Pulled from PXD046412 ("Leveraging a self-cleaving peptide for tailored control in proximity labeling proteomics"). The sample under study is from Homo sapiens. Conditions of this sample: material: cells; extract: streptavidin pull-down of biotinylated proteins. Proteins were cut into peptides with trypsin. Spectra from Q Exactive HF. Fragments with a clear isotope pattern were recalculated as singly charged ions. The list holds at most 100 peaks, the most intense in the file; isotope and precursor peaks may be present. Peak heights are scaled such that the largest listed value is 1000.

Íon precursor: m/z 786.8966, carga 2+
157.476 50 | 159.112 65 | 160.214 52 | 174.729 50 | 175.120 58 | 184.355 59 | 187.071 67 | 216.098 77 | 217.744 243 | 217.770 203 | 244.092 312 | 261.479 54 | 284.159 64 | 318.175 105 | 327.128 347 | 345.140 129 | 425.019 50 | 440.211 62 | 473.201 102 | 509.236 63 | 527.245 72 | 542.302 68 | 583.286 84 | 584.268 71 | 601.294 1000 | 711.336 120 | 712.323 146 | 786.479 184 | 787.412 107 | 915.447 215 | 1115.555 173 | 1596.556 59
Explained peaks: y3 +GNK 318.175 | y6 +PGE 601.294 | y9 +SVQ 915.447 | y11 +SI 1115.555 | b2 +NE 244.092 | b3 +T 345.140 | y6-H2O 583.286 | y6-NH3 584.268 | y7-H2O 711.336 | y7-NH3 712.323 | b3-H2O 327.128 | b4-H2O 440.211 | b5-H2O 527.245 | a2 216.098 | internal GE 187.071
First choice: NETLSISVQPGEGNK (prob. 90%)
Modified residues: none | Elemental formula: C65H109N19O26 | Theoretical neutral mass: 1571.7791 Da | Error: -0.3 ppm | Intensity explained: 66% | Cleavages seen: 6 of 14 | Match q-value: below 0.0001 | Protein match: Structural maintenance of chromosomes protein 6 (SMC6, Q96SB8) | Protein's organism: Homo sapiens | Measured neutral mass: 1571.779 Da | Order not fixed by the main ion series: N1-E2, S5-I6, S7-Q9, P10-E12, G13-K15